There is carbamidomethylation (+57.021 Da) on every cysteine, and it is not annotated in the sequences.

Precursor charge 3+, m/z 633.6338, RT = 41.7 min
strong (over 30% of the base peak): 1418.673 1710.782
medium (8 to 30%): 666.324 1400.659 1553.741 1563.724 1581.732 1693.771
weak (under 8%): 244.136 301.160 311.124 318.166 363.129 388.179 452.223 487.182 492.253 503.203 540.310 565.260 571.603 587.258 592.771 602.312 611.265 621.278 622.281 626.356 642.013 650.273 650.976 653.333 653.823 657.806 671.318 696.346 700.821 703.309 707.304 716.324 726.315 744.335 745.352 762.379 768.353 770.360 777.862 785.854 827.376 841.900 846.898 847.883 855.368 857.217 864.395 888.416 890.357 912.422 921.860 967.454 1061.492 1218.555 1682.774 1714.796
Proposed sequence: GSKDDFGFIHNLSYELG (confidence 99%)
Precursor error: -2.7 ppm; Termini: one end was not made by the enzyme
Ions assigned: 318.166 (y3), 388.179 (b4), 503.203 (b5), 650.273 (b6), 707.304 (b7), 967.454 (b9), 1218.555 (b11), 666.324 (b12^2), 1418.673 (b13), 1581.732 (b14), 1710.782 (b15), 912.422 (b16^2), 657.806 (b12-NH3^2), 1400.659 (b13-H2O), 1563.724 (b14-H2O), 1693.771 (b15-NH3), 846.898 (b15-H2O^2), 622.281 (a6), 1553.741 (a14), 1682.774 (a15), 452.223 (int. HNLS)

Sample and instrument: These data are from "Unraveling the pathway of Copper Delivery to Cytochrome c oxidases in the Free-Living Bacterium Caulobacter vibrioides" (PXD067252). Source organism: Caulobacter vibrioides NA1000. Conditions of this sample: strain: NA1000; material: whole cells. Peptides were produced with trypsin as the protease. Measurements were performed with timsTOF Pro as the instrument.